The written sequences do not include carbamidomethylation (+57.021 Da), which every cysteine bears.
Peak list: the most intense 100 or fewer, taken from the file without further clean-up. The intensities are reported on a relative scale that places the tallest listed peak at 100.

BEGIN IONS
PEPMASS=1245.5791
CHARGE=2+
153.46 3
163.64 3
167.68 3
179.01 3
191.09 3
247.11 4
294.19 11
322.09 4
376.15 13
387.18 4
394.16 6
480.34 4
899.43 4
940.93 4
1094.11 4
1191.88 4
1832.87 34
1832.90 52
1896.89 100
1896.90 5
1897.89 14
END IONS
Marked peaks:
294.19  y2
1896.89  y17
394.16  b3
247.11  b2-H2O
376.15  b3-H2O
1897.89  y17 isotope
Likeliest peptide: YTEVTPPTM[Oxidation]VQTQCEGGSTLFK
Certainty: 60%
Observed mass: 2489.144 Da

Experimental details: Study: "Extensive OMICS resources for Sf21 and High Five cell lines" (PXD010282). Species in the dataset: Spodoptera frugiperda and Trichoplusia ni. Recorded for this sample: strain: High Five; material: cells; extract: tryptic peptides, high pH reversed-phase prefractionated; method: MaxQuant Andromeda peak list, HCD FTMS. Proteins were cut into peptides with trypsin. Fragment m/z values are singly charged equivalents where a charge could be assigned, and as recorded otherwise.